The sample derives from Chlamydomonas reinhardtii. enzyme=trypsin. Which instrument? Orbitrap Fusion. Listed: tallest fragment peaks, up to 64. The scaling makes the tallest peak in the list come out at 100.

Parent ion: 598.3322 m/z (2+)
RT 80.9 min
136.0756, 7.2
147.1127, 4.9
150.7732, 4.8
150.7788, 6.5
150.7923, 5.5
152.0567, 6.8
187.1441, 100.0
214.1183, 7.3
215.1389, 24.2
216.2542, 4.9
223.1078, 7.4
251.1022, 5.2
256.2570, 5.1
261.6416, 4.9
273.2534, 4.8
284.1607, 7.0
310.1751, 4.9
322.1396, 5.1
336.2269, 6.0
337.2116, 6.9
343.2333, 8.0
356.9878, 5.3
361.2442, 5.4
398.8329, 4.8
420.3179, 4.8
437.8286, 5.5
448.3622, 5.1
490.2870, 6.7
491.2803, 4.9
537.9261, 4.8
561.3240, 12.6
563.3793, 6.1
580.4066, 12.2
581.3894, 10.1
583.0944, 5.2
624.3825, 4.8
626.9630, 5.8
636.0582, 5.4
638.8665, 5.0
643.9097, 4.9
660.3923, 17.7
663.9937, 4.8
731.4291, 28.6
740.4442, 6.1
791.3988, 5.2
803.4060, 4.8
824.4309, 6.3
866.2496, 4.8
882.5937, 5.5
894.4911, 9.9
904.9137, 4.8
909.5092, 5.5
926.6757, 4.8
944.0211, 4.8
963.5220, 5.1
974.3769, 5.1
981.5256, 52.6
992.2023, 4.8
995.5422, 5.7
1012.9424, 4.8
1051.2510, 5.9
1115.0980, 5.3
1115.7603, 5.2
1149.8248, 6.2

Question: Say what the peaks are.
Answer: 147.11 [y1 +K]; 361.24 [y3 +LT]; 490.29 [y4 +E]; 561.32 [y5 +A]; 660.39 [y6 +V]; 731.43 [y7 +A]; 894.49 [y8 +Y]; 981.53 [y9 +S]; 215.14 [b2 +TL]; 343.23 [y3-18]; 963.52 [y9-18]; 284.16 [b3-18]; 187.14 [a2]; 223.11 [int SY-28]; 251.10 [int SY]; 322.14 [int SYA]; 136.08 [Imm-Y]

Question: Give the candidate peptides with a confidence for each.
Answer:
#1 TLSYAVAELTK (99%)

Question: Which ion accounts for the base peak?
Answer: The identity of the m/z 187.1441 peak is a2: the first 2 residues (TL), charge 1+, minus CO.

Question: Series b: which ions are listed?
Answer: b2.

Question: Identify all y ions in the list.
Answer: y1, y3, y4, y5, y6, y7, y8 and y9.

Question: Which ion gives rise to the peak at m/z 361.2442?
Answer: m/z 361.2442: y3, the last 3 residues (LTK), charge 1+.